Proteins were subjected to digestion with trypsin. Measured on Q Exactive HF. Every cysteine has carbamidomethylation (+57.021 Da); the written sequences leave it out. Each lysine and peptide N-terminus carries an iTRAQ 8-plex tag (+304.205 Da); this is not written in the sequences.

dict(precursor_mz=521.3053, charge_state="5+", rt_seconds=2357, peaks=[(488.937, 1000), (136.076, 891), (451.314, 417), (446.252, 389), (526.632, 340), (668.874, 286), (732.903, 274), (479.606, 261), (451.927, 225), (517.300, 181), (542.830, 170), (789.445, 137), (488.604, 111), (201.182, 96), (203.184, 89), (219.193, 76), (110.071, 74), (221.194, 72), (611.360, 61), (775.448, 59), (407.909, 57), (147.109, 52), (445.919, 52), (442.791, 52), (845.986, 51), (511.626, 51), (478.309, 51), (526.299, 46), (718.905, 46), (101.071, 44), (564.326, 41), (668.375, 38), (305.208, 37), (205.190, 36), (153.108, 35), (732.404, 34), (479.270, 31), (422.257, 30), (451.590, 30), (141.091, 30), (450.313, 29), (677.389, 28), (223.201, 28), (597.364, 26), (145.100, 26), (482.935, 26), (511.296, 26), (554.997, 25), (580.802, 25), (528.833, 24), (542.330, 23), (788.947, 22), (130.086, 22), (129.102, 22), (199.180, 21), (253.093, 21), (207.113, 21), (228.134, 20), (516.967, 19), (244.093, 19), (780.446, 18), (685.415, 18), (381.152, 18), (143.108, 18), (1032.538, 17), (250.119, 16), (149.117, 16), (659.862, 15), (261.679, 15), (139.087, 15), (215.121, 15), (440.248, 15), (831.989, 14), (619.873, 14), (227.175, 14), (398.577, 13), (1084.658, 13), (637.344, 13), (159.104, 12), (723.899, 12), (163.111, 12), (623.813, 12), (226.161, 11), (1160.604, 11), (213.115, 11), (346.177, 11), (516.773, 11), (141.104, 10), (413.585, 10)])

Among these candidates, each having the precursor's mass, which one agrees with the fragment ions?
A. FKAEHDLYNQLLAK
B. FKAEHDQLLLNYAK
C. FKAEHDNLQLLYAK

B - FKAEHDQLLLNYAK. Matching the b and y ions to the spectrum gives 11 for A, 18 for B and 12 for C.

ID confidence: 99%
Peaks accounted for:
101.07 imm Q
110.07 imm H
136.08 imm Y
199.18 LL-CO internal
226.16 y1^2+
227.18 LL internal
228.13 LN internal
244.09 DQ internal
253.09 HD internal
261.68 y2^2+
305.21 cleaved tag
381.15 HDQ internal
407.91 b5^3+
442.79 b2^2+
446.25 b6^3+
451.31 y1
478.31 b3^2+
488.94 b7^3+
526.63 b8^3+
542.83 b4^2+
564.33 b9^3+
611.36 b5^2+
659.86 b6-H2O^2+
668.87 b6^2+
685.42 y3
723.90 b7-H2O^2+
732.90 b7^2+
780.45 b8-H2O^2+
789.45 b8^2+
845.99 b9^2+
1084.66 b4